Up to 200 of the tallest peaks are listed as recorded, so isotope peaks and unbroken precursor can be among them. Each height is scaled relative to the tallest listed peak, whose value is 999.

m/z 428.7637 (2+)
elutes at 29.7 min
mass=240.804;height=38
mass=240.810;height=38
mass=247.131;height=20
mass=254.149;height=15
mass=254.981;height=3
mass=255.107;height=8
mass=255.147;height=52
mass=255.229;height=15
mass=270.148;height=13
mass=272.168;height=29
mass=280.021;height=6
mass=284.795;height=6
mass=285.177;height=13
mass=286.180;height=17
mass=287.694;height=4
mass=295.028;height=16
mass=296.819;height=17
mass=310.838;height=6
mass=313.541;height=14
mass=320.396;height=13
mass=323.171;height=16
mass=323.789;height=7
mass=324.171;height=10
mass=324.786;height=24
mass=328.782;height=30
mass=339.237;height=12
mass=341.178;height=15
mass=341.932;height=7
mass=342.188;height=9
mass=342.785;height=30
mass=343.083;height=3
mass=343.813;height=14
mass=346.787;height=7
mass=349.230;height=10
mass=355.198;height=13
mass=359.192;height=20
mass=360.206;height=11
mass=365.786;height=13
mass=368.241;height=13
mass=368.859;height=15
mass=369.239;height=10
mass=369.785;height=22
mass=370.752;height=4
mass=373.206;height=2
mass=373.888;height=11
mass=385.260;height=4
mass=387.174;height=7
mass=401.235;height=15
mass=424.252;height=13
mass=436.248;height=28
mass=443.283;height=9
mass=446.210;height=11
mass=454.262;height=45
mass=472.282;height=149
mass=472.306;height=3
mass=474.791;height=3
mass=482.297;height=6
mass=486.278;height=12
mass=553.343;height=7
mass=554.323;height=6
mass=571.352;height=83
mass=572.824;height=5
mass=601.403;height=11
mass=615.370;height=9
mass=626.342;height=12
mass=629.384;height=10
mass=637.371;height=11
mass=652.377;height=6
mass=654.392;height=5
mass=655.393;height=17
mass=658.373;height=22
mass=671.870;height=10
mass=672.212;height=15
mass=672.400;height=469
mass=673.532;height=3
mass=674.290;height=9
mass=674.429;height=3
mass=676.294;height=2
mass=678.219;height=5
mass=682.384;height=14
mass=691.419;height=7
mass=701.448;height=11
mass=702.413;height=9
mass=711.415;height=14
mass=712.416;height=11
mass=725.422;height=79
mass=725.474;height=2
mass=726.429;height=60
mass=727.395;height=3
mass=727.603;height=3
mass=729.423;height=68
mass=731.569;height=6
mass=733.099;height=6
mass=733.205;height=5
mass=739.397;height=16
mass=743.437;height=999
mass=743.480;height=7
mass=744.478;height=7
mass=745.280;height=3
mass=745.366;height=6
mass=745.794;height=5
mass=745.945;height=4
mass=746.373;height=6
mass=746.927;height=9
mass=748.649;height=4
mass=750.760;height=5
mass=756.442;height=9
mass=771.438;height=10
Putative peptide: LATVVPEK (90%)
Formula: C39H69N9O12 | Theoretical neutral mass: 855.5066 Da | Error: +7.3 ppm | Intensity explained: 61% | Bonds covered: 4 of 7 | Protein: SLAM family member 9 (SLAMF9, E1BNF9) | Location: 60-67 | Protein's organism: Bos taurus | Neutral mass: 855.513 Da | Order not shown by the fragments: V5-K8
What each peak is: b3+ at 286.18; y3-H2O+ at 355.20; y4+ at 472.28; y5-H2O+ at 553.34; y5-NH3+ at 554.32; y5+ at 571.35; y6-H2O+ at 654.39; y6+ at 672.40; y7-H2O+ at 725.42; y7-H2O+ 13C at 726.43; y7+ at 743.44

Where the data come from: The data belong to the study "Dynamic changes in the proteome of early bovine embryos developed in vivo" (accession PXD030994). The sample under study is from Bos taurus. Enzyme: trypsin. Instrument of acquisition: timsTOF Pro.